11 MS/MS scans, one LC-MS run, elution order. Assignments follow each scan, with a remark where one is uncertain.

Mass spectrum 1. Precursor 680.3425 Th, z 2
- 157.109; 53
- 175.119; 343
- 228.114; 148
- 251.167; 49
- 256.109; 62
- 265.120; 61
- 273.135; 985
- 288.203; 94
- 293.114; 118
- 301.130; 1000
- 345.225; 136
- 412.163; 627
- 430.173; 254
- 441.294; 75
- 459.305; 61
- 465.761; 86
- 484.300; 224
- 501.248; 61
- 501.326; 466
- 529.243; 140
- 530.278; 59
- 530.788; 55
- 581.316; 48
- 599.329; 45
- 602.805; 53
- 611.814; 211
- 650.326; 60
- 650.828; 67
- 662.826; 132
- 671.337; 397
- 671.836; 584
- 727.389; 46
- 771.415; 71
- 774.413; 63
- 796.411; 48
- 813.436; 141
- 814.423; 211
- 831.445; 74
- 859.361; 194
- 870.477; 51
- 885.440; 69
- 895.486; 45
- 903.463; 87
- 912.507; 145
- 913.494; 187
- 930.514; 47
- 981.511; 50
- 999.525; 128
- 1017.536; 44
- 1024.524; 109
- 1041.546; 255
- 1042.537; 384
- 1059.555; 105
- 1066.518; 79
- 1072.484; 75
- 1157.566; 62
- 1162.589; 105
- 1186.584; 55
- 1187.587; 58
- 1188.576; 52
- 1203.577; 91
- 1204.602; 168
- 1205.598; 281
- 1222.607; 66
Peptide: RGADLGARDSEGR
Chance of being right: 35%
Annotation: y1-H2O 157.109, y1 175.119, p-H2O^2 671.337, p-NH3^2 671.836, y12 1203.577

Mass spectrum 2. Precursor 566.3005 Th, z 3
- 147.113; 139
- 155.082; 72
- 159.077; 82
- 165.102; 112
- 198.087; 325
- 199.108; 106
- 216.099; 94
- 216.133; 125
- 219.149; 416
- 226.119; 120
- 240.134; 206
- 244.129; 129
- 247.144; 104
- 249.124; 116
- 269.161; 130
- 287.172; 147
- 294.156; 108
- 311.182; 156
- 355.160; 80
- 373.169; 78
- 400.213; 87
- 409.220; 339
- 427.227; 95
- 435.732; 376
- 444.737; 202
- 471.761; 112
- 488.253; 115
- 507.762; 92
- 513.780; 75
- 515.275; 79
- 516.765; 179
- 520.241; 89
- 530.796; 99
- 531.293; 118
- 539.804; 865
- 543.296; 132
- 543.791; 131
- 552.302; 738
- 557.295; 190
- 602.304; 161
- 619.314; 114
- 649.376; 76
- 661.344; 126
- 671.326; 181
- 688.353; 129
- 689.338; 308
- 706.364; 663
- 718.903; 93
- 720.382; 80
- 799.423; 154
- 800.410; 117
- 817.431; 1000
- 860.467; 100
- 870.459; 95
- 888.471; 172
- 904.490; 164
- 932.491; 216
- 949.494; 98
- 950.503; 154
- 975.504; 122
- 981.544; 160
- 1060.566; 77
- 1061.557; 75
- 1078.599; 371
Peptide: FFKLEETTVSGVDPK
Chance of being right: 25%
Annotation: y1 147.113, y10-H2O^2 507.762, y5 515.275, y10^2 516.765, y6 602.304, b12-NH3^2 661.344

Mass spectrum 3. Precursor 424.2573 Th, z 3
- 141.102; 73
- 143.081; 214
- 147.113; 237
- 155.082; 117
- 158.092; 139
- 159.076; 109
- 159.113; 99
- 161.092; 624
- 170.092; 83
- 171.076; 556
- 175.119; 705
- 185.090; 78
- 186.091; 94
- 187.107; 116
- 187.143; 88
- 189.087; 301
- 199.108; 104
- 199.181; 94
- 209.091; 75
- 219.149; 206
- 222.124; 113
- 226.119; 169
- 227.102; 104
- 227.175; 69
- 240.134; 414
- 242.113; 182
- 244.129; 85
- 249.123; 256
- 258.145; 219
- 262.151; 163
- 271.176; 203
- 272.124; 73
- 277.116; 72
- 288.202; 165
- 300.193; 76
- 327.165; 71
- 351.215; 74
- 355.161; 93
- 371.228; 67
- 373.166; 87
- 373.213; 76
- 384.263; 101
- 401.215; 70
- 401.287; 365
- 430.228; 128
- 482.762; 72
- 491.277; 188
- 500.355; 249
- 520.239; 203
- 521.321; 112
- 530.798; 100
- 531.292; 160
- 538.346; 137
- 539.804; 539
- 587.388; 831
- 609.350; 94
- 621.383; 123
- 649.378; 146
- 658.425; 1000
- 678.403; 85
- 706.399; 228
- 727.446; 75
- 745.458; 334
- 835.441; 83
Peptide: VGSAAARKEIIR
Chance of being right: 85%
Chemical formula: C54H99N19O16; Precursor mass error: -1.3 ppm; Bonds covered: 5 of 11
Annotation: y1-NH3 158.092, y1 175.119, b3-H2O 226.119, b3 244.129, y2-NH3 271.176, y2 288.202, internal KEI 371.228, y3-NH3 384.263, y3 401.287, y5 658.425

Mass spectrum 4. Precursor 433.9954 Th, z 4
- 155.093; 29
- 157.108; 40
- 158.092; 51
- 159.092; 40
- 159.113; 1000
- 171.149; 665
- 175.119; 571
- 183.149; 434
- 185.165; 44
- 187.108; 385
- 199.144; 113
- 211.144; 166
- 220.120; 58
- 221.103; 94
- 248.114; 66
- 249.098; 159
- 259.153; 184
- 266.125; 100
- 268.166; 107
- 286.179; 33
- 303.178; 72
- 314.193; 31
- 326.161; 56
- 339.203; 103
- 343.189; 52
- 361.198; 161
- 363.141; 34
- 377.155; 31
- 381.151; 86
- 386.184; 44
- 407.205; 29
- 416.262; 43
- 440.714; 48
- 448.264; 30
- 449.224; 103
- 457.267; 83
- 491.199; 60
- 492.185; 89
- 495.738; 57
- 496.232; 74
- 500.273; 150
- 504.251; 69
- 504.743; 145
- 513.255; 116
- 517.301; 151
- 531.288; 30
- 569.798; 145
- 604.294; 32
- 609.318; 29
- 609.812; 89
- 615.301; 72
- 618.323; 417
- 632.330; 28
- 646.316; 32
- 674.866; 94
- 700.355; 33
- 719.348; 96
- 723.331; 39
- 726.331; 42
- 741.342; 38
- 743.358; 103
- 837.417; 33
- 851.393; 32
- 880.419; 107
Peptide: no peptide assigned

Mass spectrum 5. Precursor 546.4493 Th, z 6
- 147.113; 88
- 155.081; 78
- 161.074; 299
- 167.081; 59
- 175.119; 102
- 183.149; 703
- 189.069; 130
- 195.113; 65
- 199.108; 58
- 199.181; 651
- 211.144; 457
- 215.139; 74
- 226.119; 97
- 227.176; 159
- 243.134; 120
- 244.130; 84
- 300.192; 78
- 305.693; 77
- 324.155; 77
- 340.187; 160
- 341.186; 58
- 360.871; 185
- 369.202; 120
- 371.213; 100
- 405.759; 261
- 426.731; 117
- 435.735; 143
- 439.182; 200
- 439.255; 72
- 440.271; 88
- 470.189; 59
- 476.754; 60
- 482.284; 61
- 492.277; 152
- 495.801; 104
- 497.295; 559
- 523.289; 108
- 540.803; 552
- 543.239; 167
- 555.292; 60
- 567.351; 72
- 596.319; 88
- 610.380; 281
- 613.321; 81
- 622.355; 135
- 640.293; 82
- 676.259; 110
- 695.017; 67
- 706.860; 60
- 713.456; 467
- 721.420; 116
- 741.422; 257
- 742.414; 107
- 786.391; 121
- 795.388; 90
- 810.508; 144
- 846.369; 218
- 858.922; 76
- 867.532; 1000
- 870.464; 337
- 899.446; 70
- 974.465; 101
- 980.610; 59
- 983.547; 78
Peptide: GMEDKDGLKPIIDKPPEDSQPLEMLGHRK
Chance of being right: 90%
Chemical formula: C141H233N39O46S2; Precursor mass error: -0.4 ppm; Bonds covered: 13 of 28
Annotation: y1 147.113, a2 161.074, b2 189.069, y5^2 305.693, internal PPE 324.155, internal PLE 340.187, y9^3 360.871, y6^2 371.213, y7-H2O^2 426.731, y7^2 435.735, internal PPED 439.182, internal PIID 439.255, y3 440.271, y8^2 492.277, y4 497.295, y9^2 540.803, internal PIIDK 567.351, y10-NH3^2 596.319, y5 610.380, b6 676.259, b13^2 706.860, y6 741.422, b8 846.369, y15-NH3^2 858.922, y7 870.464, b9 974.465, y8 983.547
Likely co-fragmented peptide: LIGPPSAIVVK (2+), giving b2 227.176, y7 713.456, y8 810.508, y9 867.532, y10 980.610

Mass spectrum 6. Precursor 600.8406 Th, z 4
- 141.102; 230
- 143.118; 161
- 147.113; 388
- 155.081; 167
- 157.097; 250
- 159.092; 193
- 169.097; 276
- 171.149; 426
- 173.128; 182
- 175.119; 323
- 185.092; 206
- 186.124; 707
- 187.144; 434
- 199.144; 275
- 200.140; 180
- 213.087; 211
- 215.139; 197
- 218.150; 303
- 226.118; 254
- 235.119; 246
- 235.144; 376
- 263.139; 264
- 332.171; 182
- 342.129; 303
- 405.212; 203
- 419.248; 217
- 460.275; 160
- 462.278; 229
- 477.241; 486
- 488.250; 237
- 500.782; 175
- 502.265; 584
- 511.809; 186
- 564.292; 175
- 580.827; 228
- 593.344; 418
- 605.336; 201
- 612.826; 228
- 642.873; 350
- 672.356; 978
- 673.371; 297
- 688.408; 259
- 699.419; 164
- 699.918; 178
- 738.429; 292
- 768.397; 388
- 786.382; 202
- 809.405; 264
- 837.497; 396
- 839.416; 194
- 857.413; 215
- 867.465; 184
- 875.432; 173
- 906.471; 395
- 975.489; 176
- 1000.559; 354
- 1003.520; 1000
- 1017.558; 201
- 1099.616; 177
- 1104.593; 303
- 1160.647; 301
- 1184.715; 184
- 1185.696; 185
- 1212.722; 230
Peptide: no peptide assigned

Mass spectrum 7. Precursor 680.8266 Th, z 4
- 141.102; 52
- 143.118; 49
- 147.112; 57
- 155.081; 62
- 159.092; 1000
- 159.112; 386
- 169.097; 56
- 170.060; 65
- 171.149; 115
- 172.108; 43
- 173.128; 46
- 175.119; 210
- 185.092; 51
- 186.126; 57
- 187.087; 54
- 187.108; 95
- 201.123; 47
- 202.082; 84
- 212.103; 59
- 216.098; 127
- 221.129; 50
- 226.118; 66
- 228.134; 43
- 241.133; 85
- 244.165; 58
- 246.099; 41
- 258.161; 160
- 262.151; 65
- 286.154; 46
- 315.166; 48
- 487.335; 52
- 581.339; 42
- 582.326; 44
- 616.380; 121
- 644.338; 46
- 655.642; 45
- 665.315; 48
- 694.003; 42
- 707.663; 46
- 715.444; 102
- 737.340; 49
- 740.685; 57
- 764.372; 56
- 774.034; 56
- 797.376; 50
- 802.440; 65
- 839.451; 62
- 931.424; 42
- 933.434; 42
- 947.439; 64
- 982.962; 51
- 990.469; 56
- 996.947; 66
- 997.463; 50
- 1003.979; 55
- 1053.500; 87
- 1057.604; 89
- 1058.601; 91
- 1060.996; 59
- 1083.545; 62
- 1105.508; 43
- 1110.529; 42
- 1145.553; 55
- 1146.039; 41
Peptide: unidentified

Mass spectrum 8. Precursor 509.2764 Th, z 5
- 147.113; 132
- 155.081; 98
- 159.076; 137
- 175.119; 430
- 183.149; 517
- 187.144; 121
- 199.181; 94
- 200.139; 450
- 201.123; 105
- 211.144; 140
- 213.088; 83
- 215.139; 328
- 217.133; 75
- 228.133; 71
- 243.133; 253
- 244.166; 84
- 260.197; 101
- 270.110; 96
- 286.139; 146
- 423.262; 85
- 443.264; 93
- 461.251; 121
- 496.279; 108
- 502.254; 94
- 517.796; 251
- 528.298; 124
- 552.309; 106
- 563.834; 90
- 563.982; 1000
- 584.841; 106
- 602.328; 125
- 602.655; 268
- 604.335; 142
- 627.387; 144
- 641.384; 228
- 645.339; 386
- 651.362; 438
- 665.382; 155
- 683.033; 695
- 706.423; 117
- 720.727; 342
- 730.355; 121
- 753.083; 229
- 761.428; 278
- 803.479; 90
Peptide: IGDPLLEDTRMGPLINRPHLER
Chance of being right: 90%
Chemical formula: C110H184N34O33S; Precursor mass error: -1.2 ppm; Bonds covered: 10 of 21
Annotation: internal GP 155.081, y1 175.119, internal PL-CO 183.149, internal IN-CO 200.139, internal PL 211.144, internal DP 213.088, internal LE-CO 215.139, internal IN 228.133, internal LE 243.133, internal GDP 270.110, b3 286.139, y7^2 461.251, b5 496.279, y8^2 517.796, y14^3 563.982, y15^3 602.328, y16^3 645.339, y5 651.362, y17^3 683.033, y18^3 720.727, y19^3 753.083

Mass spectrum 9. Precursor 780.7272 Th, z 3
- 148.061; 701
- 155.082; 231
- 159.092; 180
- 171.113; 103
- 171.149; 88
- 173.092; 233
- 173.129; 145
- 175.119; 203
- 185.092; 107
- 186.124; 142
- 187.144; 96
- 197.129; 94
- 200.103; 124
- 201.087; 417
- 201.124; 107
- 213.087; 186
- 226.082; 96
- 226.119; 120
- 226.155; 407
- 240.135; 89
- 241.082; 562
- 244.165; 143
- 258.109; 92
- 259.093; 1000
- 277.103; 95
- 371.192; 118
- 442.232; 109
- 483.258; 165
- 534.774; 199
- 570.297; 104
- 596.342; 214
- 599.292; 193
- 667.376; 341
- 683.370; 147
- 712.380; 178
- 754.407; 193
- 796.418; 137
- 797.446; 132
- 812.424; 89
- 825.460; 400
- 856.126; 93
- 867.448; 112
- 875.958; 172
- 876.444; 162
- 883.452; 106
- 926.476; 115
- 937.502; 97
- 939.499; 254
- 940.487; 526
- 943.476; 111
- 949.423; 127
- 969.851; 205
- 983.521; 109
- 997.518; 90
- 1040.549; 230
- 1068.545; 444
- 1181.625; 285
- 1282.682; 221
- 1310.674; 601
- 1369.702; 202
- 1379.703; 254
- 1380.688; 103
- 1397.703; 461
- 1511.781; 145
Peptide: SPPTTSVAAAVSSPTLGNQSGQSVP
Chance of being right: 25%
Competing matches: ATGSHWLWQLGAEMPRQFPK - 15%
Annotation for the first candidate: b2 185.092, y2-H2O 197.129, b9 812.424, b10 883.452

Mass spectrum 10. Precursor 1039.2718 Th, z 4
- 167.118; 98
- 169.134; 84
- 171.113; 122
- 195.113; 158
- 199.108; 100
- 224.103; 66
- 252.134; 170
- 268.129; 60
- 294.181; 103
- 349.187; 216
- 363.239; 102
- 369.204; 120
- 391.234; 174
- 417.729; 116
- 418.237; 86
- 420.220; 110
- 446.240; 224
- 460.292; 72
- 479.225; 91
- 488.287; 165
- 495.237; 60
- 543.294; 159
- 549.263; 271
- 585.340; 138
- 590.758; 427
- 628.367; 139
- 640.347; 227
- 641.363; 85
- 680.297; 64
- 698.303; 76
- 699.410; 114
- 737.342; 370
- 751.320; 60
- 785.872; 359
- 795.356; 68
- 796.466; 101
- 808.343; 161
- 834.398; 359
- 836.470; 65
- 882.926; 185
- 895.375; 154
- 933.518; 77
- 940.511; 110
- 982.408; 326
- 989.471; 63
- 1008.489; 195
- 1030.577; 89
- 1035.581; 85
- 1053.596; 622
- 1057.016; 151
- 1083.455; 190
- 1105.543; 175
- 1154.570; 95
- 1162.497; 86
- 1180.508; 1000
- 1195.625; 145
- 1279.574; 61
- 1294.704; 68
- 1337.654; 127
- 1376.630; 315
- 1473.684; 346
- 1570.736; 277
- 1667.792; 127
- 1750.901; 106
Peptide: TGPVAKELSGLPSGPSAGSGPPPPPPGPPPPPVPTSSGSDESASR
Chance of being right: 90%
Chemical formula: C181H285N49O63; Precursor mass error: -0.6 ppm; Bonds covered: 21 of 44
Annotation: internal PP-CO 167.118, internal VA 171.113, internal PP 195.113, internal PT 199.108, internal GPP 252.134, internal PPV 294.181, internal GPPP 349.187, internal PPPV 391.234, y4 420.220, internal PPPPG 446.240, internal PPPPV 488.287, internal PPPPPG 543.294, y5 549.263, internal PPPPPV 585.340, y12^2 590.758, y15^2 737.342, y7 751.320, y16^2 785.872, y8 808.343, y17^2 834.398, y18^2 882.926, y9 895.375, b10 940.511, y10 982.408, y21^2 1008.489, b11-H2O 1035.581, b11 1053.596, y22^2 1057.016, y11 1083.455, y23^2 1105.543, y12-H2O 1162.497, y12 1180.508, b27^2 1195.625, y13 1279.574, b14 1294.704, y14 1376.630, y15 1473.684, y16 1570.736, y17 1667.792, b20 1750.901

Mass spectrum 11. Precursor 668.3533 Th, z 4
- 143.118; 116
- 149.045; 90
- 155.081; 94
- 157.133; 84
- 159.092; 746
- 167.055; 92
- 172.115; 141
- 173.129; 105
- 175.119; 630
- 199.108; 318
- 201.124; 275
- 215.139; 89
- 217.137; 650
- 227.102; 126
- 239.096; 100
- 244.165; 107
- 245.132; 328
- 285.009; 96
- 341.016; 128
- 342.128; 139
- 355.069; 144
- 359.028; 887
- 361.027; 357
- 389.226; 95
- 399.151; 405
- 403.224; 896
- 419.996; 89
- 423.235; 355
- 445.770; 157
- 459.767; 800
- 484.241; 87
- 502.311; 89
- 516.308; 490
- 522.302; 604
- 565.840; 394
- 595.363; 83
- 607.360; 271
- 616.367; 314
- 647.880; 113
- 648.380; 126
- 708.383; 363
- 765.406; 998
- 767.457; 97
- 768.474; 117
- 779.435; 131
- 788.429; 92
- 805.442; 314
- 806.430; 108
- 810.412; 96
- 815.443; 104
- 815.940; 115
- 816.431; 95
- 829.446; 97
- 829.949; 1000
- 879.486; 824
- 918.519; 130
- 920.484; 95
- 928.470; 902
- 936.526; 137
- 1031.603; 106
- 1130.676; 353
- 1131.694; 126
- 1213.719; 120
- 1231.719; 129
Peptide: LAARQGAHIIVTPEDGIYGWVFTR
Chance of being right: 90%
Chemical formula: C123H188N34O33; Precursor mass error: -8.9 ppm; Bonds covered: 13 of 23
Annotation: a2 157.133, imm(W) 159.092, internal VT-CO 173.129, y1 175.119, internal TP 199.108, internal VT 201.124, internal PE 227.102, internal PED 342.128, internal PEDG 399.151, b8^2 403.224, y3 423.235, b9^2 459.767, b10^2 516.308, y4 522.302, b11^2 565.840, b12-H2O^2 607.360, b12^2 616.367, y5 708.383, y6 765.406, b8 805.442, b16-H2O^2 806.430, b16^2 815.443, b16^2 13C 815.940, y22^3 829.446, b9 918.519, y7 928.470, b10 1031.603, b11 1130.676, b12-H2O 1213.719, b12 1231.719

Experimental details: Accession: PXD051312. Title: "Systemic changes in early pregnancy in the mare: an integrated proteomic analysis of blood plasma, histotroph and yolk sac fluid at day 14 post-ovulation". The sample under study is from Equus caballus. Proteins were cut into peptides with trypsin. MS/MS fragmentation: HCD.